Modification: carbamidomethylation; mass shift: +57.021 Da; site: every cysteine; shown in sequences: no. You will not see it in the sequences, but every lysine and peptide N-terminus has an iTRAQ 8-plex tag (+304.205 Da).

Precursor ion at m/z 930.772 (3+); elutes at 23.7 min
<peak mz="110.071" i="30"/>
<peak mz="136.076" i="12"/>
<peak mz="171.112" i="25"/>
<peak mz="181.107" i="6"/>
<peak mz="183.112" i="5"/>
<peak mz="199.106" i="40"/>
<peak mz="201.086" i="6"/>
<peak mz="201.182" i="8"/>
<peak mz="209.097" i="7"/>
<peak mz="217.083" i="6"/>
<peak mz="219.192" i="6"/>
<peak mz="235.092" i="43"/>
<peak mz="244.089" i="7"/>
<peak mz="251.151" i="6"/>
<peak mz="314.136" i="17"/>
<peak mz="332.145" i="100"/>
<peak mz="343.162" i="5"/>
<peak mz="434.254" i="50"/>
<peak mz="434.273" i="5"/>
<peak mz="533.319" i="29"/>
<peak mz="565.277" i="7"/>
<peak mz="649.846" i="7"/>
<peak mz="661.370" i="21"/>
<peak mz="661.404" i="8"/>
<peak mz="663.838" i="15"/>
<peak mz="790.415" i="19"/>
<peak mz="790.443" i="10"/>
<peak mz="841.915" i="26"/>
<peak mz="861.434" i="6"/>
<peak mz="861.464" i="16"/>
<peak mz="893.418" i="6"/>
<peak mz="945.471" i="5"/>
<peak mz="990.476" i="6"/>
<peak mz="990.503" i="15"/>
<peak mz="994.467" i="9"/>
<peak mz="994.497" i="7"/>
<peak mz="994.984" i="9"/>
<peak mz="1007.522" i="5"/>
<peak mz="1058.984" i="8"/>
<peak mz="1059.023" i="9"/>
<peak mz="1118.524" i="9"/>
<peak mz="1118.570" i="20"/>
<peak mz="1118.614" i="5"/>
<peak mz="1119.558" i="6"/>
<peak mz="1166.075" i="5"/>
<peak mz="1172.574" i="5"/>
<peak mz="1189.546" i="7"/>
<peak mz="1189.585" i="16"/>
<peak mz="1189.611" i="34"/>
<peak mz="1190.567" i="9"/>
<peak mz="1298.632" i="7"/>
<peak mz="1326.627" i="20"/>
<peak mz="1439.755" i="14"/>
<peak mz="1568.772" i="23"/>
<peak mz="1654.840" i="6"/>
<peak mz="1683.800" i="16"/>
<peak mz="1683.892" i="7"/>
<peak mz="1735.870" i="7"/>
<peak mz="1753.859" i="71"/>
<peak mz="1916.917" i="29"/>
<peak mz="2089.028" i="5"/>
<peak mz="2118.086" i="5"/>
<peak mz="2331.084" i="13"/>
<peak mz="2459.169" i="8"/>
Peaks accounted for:
235.09,y(2)+ +TD
332.15,y(3)+ +P
434.25,b(1)+ +E
533.32,b(2)+ +V
661.37,b(3)+ +Q
790.42,b(4)+ +E
861.46,b(5)+ +A
990.50,b(6)+ +E
1118.57,b(7)+ +Q
1189.61,b(8)+ +A
663.84,b(9)++ +H
1439.76,b(10)+ +L
1568.77,b(11)+ +E
841.92,b(12)++ +N
1753.86,b(13)+ +A
1916.92,b(14)+ +Y
994.50,b(15)++ +A
1059.02,b(16)++ +E
2331.08,b(18)+ +VD
1166.08,b(18)++
2459.17,b(19)+ +Q
217.08,y(2)-H2O+
314.14,y(3)-H2O+
1172.57,b(8)-NH3+
1735.87,b(13)-H2O+
171.11,internal PT-CO
199.11,internal PT
201.09,internal EA
251.15,internal HL
343.16,internal VDQ
110.07,imm(H)
136.08,imm(Y)
Interpretation: EVQEAEQAHLENAYAEVDQPTD
Posterior probability: 99%
Runners-up: -
Modifications: only the fixed ones; Elemental formula: C111[13C]7H180N31[15N]O46; Theoretical neutral mass: 2789.2935 Da; Protein: Delta(24)-sterol reductase (Ahy_B03g067855, A0A445A7Z2); Species: Arachis hypogaea; Measured neutral mass: 2789.294 Da

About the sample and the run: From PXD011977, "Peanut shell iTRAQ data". Sample source (organism): Arachis hypogaea. The sample: run type: fraction series; material: shell; extract: high-pH reversed-phase peptide fraction; itraq channels: mixed treatment conditions. Proteolysis: trypsin. Note that the instrument was TripleTOF 5600.